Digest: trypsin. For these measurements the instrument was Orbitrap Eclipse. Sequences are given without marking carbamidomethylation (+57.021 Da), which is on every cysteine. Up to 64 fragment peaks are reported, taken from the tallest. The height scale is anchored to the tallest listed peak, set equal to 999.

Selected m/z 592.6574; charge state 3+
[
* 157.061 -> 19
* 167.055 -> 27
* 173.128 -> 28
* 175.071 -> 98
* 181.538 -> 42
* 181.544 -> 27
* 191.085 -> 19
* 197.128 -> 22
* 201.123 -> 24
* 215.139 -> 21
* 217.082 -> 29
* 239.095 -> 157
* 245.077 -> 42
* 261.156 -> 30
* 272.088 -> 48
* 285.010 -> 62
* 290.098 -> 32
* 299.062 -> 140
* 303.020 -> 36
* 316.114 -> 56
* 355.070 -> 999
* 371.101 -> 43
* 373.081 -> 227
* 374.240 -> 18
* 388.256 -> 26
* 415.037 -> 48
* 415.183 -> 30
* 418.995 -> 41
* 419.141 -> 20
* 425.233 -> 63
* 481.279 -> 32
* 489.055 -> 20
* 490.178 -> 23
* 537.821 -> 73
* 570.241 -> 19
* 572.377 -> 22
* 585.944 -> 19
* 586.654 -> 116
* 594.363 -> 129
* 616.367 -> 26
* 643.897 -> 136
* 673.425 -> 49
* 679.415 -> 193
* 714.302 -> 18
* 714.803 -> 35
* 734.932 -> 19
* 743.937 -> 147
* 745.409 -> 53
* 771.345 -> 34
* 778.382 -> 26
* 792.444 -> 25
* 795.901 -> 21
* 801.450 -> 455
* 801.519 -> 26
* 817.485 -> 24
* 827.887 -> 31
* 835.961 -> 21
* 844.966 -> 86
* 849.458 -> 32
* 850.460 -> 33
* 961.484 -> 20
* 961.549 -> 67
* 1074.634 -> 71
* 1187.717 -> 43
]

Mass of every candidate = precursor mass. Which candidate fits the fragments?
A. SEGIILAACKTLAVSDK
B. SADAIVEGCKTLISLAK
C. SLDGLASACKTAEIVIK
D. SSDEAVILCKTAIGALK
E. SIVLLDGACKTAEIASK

D
A count of matched b and y ions gives 2 for A, 1 for B, 2 for C, 19 for D and 2 for E.

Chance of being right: 99%
Peak annotations:
- y4, 388.256
- y6, 572.377
- y7, 673.425
- y8, 801.519
- y9, 961.549
- y9²⁺, 481.279
- y10, 1074.634
- y10²⁺, 537.821
- y11, 1187.717
- y11²⁺, 594.363
- y12²⁺, 643.897
- y13²⁺, 679.415
- y14²⁺, 743.937
- y15²⁺, 801.450
- y16²⁺, 844.966
- b2, 175.071
- b3, 290.098
- b4, 419.141
- b5, 490.178
- y14-H2O²⁺, 734.932
- y15-H2O²⁺, 792.444
- y16-H2O²⁺, 835.961
- b2-H2O, 157.061
- b3-H2O, 272.088
- precursor-H2O³⁺, 586.654
- int DE-CO, 217.082
- int DE, 245.077
- int DEA, 316.114
- int DEAV, 415.183